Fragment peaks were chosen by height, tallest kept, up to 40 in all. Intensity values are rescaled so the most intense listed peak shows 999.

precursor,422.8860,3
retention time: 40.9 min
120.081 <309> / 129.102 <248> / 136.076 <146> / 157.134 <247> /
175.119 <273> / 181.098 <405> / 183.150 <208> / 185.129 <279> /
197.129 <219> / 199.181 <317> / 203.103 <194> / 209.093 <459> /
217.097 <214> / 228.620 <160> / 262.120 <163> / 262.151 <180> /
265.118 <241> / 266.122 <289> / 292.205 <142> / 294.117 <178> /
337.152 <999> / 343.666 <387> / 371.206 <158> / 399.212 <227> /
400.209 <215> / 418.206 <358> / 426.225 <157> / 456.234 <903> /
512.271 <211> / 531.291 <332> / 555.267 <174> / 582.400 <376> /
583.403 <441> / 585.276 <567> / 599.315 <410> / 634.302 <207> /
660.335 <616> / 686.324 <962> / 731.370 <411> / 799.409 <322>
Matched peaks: [(175.119, "y_1"), (209.093, "b_2-H2O"), (228.620, "y_4++"), (262.151, "y_2"), (337.152, "b_3-H2O"), (343.666, "y_6++"), (399.212, "y_3"), (400.209, "y_7++"), (456.234, "y_4"), (512.271, "y_9-NH3++"), (585.276, "y_5"), (686.324, "y_6"), (799.409, "y_7")]
Candidate: EPQLITEGHSR
Conf.: 0.99
Mods: none; Formula: C53H87N17O19; Cleavages seen: 7 of 10; From protein: Calpain clp-1 (clp-1, P34308); Position in protein: 350-360; Organism: Caenorhabditis elegans; Observed mass: 1265.636 Da

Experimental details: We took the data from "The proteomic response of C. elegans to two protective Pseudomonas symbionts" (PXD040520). Organism of origin: Caenorhabditis elegans. Conditions of this sample: material: whole body; genotype: wild type; treatment: Escherichia coli OP50 (control); time: 12 h post L4 (young adult); medium: peptone-free medium plates. Enzymatic digestion was performed using trypsin. Measured on Orbitrap Fusion Lumos (HCD).